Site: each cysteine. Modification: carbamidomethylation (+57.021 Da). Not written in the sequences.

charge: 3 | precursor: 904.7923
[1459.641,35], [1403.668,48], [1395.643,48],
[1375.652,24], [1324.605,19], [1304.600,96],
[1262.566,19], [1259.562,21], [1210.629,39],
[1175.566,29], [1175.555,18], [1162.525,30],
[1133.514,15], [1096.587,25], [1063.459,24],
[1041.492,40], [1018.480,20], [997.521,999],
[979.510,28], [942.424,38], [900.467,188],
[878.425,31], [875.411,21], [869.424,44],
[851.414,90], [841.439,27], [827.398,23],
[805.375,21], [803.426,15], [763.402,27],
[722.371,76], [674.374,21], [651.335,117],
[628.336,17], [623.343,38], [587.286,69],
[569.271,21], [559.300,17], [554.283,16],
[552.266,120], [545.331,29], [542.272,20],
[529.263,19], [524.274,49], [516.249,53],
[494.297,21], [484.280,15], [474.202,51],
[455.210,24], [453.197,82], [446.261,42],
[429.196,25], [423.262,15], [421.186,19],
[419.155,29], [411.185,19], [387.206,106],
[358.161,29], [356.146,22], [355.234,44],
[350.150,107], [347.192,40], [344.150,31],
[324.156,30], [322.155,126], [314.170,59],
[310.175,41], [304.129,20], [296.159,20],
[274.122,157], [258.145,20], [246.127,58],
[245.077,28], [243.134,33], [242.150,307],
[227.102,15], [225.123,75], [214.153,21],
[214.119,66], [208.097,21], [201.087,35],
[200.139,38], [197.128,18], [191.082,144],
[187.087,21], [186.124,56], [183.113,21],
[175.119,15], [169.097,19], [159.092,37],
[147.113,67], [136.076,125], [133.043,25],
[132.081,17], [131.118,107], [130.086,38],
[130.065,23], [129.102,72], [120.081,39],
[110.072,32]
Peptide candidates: {"LQLEDFEGKDEVVNVPPEEVVAEK": "99%"}
Molecular formula: C120H190N28O43; Cleavages seen: 16 of 23; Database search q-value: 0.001; Residues whose order the peaks leave open: L1-Q2, D5-E7, G8-D10, P17-E18, A22-E23
Ion assignments: y1 (147.11); y3 (347.19); y4 (446.26); y5 (545.33); y6 (674.37); y8 (900.47); y9 (997.52); y10 (1096.59); y11 (1210.63); b2 (242.15); b3 (355.23); b4 (484.28); b7 (875.41); b10 (1175.56); b11 (1304.60); b12 (1403.67); y1-H2O (129.10); y1-NH3 (130.09); y2-H2O (258.15); y9-H2O (979.51); b2-NH3 (225.12); a2 (214.15); int. GK (186.12); int. VP (197.13); int. AE (201.09); int. VN (214.12); int. PE (227.10); int. LE (243.13); int. ED (245.08); int. PPE (324.16); int. PEE (356.15); int. LED (358.16); int. PPEE (453.20); int. PEEV (455.21); int. PPEEV (552.27); int. PEEVV (554.28); int. PPEEVV (651.34); F immonium (120.08)

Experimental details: Organisms in this study: Spodoptera frugiperda and Trichoplusia ni. Experimental condition: strain: Sf21; material: cells; extract: tryptic peptides, high pH reversed-phase prefractionated; method: MaxQuant Andromeda peak list, HCD FTMS. Digestion of the proteins employed trypsin. Charge deconvolution was applied to those fragments whose charge was readable.